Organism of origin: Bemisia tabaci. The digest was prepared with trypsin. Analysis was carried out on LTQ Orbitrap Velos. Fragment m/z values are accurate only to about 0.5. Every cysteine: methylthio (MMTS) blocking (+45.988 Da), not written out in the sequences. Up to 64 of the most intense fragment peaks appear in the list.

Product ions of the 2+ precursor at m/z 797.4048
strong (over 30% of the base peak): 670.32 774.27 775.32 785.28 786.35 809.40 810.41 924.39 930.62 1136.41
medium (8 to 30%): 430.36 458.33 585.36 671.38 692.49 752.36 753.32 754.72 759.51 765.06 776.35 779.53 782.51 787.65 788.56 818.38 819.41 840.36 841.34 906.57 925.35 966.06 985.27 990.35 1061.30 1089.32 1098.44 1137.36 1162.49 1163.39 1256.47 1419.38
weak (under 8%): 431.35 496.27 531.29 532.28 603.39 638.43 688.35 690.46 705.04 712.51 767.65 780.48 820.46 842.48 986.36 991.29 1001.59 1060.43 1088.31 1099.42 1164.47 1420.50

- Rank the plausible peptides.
  AVMRPDDSIISAYR, 0.99

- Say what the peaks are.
  y7 = 809.40, b7 = 785.28, b6 = 670.32, y8 = 924.39, y10 = 1136.41, b7 isotope = 786.35, y7 isotope = 810.41, parent-H2O++ = 788.56, y10 isotope = 1137.36, y8 isotope = 925.35, b6 isotope = 671.38, b10 = 1098.44, b9 = 985.27, b4 = 458.33, b12 = 1256.47, b10 isotope = 1099.42, y12++ = 712.51, b9 isotope = 986.36, y4 = 496.27

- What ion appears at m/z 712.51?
  m/z 712.51: y12++, the last 12 residues (MRPDDSIISAYR), charge 2+.

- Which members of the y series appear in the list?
  y4, y7, y8, y10 and y12.